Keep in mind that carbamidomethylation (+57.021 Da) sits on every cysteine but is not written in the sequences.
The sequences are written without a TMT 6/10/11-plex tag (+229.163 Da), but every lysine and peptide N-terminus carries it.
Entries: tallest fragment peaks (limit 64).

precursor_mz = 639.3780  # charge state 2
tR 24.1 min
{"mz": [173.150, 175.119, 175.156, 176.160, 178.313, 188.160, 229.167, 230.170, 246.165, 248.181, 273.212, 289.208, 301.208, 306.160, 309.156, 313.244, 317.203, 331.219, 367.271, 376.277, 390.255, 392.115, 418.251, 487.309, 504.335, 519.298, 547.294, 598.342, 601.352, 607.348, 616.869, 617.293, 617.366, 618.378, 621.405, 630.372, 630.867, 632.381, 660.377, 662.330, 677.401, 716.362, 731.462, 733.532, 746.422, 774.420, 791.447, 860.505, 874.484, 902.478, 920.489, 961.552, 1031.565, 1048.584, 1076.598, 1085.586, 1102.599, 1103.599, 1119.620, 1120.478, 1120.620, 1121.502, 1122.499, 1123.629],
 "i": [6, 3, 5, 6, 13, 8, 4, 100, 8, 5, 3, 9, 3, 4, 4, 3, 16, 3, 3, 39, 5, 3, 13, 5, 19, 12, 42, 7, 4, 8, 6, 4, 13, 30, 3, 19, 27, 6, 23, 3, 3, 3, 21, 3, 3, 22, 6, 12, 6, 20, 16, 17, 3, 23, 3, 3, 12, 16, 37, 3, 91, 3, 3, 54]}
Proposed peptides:
1. STELNQK (prob. 50%)
2. STEINQK (prob. 50%)
Measured neutral mass: 1276.741 Da
Assigned peaks, taking the likeliest candidate: 230.170: cleaved tag, 289.208: a1, 317.203: b1, 376.277: y1, 390.255: a2, 418.251: b2, 487.309: y2-NH3, 504.335: y2, 519.298: a3, 547.294: b3, 601.352: y3-NH3, 618.378: y3, 630.372: prec-H2O++, 630.867: prec-NH3++, 632.381: a4, 660.377: b4, 731.462: y4, 746.422: a5, 774.420: b5, 860.505: y5, 874.484: a6, 902.478: b6, 961.552: y6

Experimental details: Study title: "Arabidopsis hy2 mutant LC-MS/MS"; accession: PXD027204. The biological source of the sample is Arabidopsis thaliana. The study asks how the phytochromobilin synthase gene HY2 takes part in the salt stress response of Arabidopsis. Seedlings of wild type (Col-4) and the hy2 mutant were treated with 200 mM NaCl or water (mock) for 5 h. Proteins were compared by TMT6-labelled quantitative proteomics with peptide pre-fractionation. Conditions of this sample: strain: Col-4; material: seedlings; genotype: wild type; medium: half-strength Murashige and Skoog, 1% sucrose, agar; fraction: 5. Proteins were digested with trypsin. Instrument = Orbitrap Fusion Lumos; fragmentation = HCD.